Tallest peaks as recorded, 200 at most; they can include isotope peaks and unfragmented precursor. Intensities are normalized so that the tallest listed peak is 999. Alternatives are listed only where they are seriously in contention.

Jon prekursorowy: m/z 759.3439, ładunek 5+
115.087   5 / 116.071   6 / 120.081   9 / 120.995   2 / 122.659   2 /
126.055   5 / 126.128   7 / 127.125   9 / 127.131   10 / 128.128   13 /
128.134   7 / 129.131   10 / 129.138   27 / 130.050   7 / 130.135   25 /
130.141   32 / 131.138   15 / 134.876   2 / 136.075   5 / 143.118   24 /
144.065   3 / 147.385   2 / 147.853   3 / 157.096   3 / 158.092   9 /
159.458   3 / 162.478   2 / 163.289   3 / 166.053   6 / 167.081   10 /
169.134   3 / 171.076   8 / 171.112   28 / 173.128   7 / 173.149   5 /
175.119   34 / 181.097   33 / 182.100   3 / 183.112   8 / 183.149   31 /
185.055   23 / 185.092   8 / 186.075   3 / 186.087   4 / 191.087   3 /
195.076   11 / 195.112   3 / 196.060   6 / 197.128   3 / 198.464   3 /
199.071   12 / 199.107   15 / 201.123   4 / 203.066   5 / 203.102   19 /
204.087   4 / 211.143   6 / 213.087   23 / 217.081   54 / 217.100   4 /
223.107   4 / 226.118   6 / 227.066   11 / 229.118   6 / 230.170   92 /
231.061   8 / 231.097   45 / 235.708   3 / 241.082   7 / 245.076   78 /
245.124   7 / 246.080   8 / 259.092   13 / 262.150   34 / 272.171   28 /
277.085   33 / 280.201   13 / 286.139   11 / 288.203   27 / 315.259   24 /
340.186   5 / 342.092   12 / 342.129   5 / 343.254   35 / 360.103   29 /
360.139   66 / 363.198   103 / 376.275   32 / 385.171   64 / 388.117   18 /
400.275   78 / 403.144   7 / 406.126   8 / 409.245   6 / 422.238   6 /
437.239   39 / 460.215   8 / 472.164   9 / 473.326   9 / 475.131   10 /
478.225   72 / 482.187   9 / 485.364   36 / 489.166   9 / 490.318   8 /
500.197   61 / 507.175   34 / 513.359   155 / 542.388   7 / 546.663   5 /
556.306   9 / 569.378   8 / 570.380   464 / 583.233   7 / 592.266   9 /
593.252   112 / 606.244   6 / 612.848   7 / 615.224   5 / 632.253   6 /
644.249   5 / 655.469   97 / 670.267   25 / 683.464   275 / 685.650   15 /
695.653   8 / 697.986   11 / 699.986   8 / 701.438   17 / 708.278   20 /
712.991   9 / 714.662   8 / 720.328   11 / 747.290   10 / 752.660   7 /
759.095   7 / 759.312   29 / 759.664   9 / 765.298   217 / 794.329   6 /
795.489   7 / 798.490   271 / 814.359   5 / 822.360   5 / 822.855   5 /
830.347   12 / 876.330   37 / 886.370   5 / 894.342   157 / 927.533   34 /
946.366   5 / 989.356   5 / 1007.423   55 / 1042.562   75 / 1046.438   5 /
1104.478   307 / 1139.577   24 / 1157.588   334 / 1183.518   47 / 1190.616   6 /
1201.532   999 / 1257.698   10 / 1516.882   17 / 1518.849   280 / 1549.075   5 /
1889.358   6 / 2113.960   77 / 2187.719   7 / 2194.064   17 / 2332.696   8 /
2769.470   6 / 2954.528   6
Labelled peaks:
y1 +R 175.12
y2 +S 262.15
y3 +T 363.20
y4 +D 478.23
y5 +D 593.25
y6 +D 708.28
y7 +G 765.30
y8 +E 894.34
y9 +L 1007.42
y10 +P 1104.48
y11 +P 1201.53
b1 +[+229.1629]-L 343.25
b2 +G 400.28
b3 +L 513.36
b4 +G 570.38
b5 +I 683.46
b6 +D 798.49
b7 +E 927.53
b8 +D 1042.56
b9 +D 1157.59
y1-NH3 158.09
y2-NH3 245.12
y4-H2O 460.22
y7-H2O 747.29
y8-H2O 876.33
y11-H2O 1183.52
y11-H2O++ 592.27
b9-H2O 1139.58
a1 315.26
a3 485.36
a4 542.39
a5 655.47
int. GL-CO 143.12
int. GL 171.11
int. VT-CO 173.13
int. PT-H2O 181.10
int. VT-H2O 183.11
int. PL-CO 183.15
int. DP-CO 185.09
int. PP 195.11
int. DT-H2O 199.07
int. PT 199.11
int. VT 201.12
int. DD-CO 203.07
int. TE-CO 203.10
int. PL 211.14
int. DP 213.09
int. DT 217.08
int. DE-H2O 227.07
int. ID 229.12
int. DD 231.06
int. TE 231.10
int. EE-H2O 241.08
int. DE 245.08
int. EE 259.09
int. EM[+15.9949] 277.09
int. GID 286.14
int. PLE 340.19
int. DED-H2O 342.09
int. TEE-H2O 342.13
int. DED 360.10
int. TEE 360.14
int. DPTA 385.17
int. EEM[+15.9949]-H2O 388.12
int. TADD 403.14
int. EEM[+15.9949] 406.13
int. PPLE 437.24
int. DEDD 475.13
int. PTADD 500.20
int. TEEM[+15.9949] 507.18
cleaved tag 230.17
reporter ion 126.13
reporter ion 127.13
reporter ion 127.13
reporter ion 128.13
reporter ion 128.13
reporter ion 129.13
reporter ion 129.14
reporter ion 130.14
reporter ion 130.14
reporter ion 131.14
int. PT-H2O iso1 182.10
int. DE iso1 246.08
Best match: [+229.1629]-LGLGIDEDDPTADDTSAAVTEEM[+15.9949]PPLEGDDDTSR (0.99)
PTMs: a TMT 6/10/11-plex tag on the N-terminus and oxidation on M23; Error: -1.7 ppm; Cleavages seen: 20 of 33; Protein match: Heat shock protein HSP 90-alpha (HSP90AA1, P07900); Position in protein: 694-727; Precursor neutral mass: 3791.683 Da

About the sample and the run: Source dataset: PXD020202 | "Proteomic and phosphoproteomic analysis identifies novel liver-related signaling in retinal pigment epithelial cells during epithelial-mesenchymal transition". Origin (species): Homo sapiens. Recorded for this sample: strain: hiPSC-derived retinal pigment epithelium (from IMR-90 fibroblast iPSCs); material: cells. The peptides result from digestion with trypsin. Instrument | Q Exactive. The peak lists were processed by MaxQuant, which moves fragments of known charge to their 1+ m/z.